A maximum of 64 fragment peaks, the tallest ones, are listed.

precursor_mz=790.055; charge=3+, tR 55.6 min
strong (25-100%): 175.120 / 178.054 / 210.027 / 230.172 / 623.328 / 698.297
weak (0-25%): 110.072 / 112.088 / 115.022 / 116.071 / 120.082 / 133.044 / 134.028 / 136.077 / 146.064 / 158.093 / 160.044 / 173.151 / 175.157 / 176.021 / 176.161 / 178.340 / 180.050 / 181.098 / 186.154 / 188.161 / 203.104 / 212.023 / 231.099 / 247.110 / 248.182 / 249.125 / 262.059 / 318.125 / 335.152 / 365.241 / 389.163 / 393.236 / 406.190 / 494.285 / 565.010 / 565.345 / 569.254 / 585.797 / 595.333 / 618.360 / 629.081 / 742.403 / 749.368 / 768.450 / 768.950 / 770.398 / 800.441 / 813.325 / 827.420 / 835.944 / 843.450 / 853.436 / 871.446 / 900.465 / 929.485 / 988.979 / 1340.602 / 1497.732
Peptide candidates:
  [TMT6plex]-YTEFTPTEK[TMT6plex]DEYAC[Carbamidomethyl]R - 99%
Molecular formula: C99[13C]8H160N22[15N]2O34S
Monoisotopic mass: 2367.1459 Da
Bonds covered: 12 of 14
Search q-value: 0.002
Protein match: Beta-2-microglobulin (B2M, P61769)
Species: Homo sapiens
Measured neutral mass: 2367.143 Da
Fragment assignments:
imm R-NH3	112.088
imm F	120.082
imm C(cam)	133.044
imm Y	136.077
y1-NH3+	158.093
y1+	175.120
internal TE-CO	203.104
cleaved tag	230.172
internal TE	231.099
internal FT	249.125
y2-NH3+	318.125
y2+	335.152
a1+	365.241
y3-NH3+	389.163
b1+	393.236
y3+	406.190
b2+	494.285
y4+	569.254
y7++	585.797
a3+	595.333
b3+	623.328
y5+	698.297
a4+	742.403
y10++	749.368
b4+	770.398
internal PTEK[TMT6plex]D	800.441
y6+	813.325
b10++	835.944
a5+	843.450
b5-H2O+	853.436
b5+	871.446
b11++	900.465
internal PTEK[TMT6plex]DE	929.485
y10+	1497.732

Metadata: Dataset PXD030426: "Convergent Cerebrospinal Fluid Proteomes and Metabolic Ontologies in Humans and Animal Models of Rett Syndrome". Organisms in this study: Homo sapiens and Rattus norvegicus. The protease used was trypsin. MS instrument: Orbitrap Fusion Lumos | fragmentation: HCD.